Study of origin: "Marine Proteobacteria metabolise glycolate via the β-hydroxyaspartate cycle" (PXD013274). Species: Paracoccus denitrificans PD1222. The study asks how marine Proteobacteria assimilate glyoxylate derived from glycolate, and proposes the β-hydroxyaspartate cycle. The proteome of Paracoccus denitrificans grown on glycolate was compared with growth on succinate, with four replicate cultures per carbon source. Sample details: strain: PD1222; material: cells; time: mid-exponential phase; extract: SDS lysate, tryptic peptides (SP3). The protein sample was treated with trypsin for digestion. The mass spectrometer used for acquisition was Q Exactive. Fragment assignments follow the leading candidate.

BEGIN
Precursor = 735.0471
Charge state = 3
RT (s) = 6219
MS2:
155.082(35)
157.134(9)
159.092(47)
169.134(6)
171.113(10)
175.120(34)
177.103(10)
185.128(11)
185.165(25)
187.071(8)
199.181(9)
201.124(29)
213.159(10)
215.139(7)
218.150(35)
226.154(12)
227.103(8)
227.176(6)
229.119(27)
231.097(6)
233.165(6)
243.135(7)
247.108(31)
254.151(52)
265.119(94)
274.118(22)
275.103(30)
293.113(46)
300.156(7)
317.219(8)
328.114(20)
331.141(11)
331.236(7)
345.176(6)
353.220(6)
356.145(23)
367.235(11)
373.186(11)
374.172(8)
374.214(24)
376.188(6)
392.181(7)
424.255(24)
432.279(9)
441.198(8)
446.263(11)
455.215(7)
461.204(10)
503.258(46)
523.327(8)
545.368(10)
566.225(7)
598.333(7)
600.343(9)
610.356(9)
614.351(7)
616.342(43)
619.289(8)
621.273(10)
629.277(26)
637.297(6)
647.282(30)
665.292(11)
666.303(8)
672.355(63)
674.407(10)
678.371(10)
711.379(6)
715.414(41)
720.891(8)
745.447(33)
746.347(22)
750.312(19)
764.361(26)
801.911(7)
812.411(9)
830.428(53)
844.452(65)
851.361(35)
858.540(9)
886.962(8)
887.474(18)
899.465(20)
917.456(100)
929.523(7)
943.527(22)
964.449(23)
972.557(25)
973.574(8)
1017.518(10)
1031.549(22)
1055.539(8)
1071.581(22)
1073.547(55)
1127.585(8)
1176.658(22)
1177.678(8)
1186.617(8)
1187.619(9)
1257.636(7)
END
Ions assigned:
y2 +AK	218.150
y3 +V	317.219
y4 +E	446.263
y6 +PE	672.355
y8 +GT	830.428
y9 +S	917.456
y11 +GV	1073.547
y12 +L	1186.617
b2 +EY	293.113
b3 +V	392.181
b5 +SW	665.292
b6 +V	764.361
b11	1187.619
y2-17	201.124
y8-18	812.411
y11-18	1055.539
y15-18(2+)	711.379
b2-18	275.103
b3-18	374.172
b4-18	461.204
b5-18	647.282
b6-18	746.347
a2	265.119
a5	637.297
internal VPG	254.151
internal EVA	300.156
internal VSGT	345.176
internal VPGV	353.220
internal PEE	356.145
internal PGVL	367.235
internal VSW	373.186
internal PGVLG	424.255
internal PEEV	455.215
internal PGVLGV	523.327
immonium W	159.092
Best match: EYVSWVPGVLGVSGTPEEVAK
How sure: 99%
Modified residues: none
Elemental formula: C101H155N23O32
Matched intensity: 46%
Bond coverage: 13 of 20
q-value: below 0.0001
From protein: Electron transport protein SCO1/SenC (Pden_4443, A1BAG3)
Position in protein: 131-151
Neutral mass: 2202.119 Da
Order not fixed by the main ion series: E1-Y2, S4-W5, P7-V9, G14-T15, P16-E17, A20-K21
Another precursor seems to contribute: LASQLTGLDIDILTEEEESK [z=3] - b2 185.128, b6 614.351, y5 621.273, y6 750.312, y7 851.361, y8 964.449